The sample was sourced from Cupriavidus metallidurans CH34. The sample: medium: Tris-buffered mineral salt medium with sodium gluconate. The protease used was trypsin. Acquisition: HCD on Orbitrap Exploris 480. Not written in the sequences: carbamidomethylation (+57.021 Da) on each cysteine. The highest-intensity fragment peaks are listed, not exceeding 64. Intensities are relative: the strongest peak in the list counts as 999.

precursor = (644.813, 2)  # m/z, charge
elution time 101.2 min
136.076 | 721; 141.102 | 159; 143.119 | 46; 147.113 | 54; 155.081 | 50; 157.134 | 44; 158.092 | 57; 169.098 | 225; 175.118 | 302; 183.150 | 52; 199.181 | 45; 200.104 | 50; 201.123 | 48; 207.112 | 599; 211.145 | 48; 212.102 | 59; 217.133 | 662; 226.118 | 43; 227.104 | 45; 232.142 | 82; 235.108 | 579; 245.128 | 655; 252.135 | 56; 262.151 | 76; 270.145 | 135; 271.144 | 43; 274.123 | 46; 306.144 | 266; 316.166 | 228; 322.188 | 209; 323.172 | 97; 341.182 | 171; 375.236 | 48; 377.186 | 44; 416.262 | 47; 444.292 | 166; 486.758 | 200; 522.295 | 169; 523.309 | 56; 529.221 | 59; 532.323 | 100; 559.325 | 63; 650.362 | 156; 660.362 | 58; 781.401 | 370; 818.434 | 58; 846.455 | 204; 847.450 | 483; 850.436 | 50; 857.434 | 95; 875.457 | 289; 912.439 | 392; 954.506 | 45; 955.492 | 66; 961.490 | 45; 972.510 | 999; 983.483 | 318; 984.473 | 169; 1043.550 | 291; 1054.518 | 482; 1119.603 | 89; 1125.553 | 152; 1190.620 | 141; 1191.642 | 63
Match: YAAAMMQFLSR
Probability correct: 99%
Calculated monoisotopic mass: 1287.6104 Da
Protein match: Aldo/keto reductase (Rmet_3528, Q1LHH6)
Protein positions: 322-332
Interpreted peaks: 136.076 is imm Y, 245.128 is y2-NH3, 207.112 is a2, 235.108 is b2, 1054.518 is y9, 912.439 is y7, 781.401 is y6, 983.483 is y8, 175.118 is y1, 306.144 is b3, 650.362 is y5, 1125.553 is y10, 262.151 is y2, 158.092 is y1-NH3, 375.236 is y3, 201.123 is internal LS, 274.123 is internal AAM, 377.186 is b4